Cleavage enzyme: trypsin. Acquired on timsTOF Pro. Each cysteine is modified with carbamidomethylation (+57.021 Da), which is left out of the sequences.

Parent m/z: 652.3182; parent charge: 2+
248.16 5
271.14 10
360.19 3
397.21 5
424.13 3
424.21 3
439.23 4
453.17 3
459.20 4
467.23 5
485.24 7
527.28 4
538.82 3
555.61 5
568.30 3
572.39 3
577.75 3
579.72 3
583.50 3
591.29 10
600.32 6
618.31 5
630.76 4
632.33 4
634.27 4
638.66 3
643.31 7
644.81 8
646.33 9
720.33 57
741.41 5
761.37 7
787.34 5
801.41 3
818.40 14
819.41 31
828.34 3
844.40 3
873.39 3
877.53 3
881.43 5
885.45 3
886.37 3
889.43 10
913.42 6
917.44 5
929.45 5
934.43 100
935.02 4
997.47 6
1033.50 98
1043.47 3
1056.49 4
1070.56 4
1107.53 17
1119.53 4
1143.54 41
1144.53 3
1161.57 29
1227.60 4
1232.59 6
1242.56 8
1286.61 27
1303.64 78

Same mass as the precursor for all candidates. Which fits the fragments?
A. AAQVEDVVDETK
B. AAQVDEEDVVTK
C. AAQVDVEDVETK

C, that is, AAQVDVEDVETK.

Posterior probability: 99%
Explained peaks: 248.16 is y2, 271.14 is b3, 467.23 is b5-18, 485.24 is b5, 591.29 is y5, 643.31 is p-18^2, 720.33 is y6, 819.41 is y7, 934.43 is y8, 1033.50 is y9, 1056.49 is b10, 1143.54 is y10-18, 1144.53 is y10-17, 1161.57 is y10, 1232.59 is y11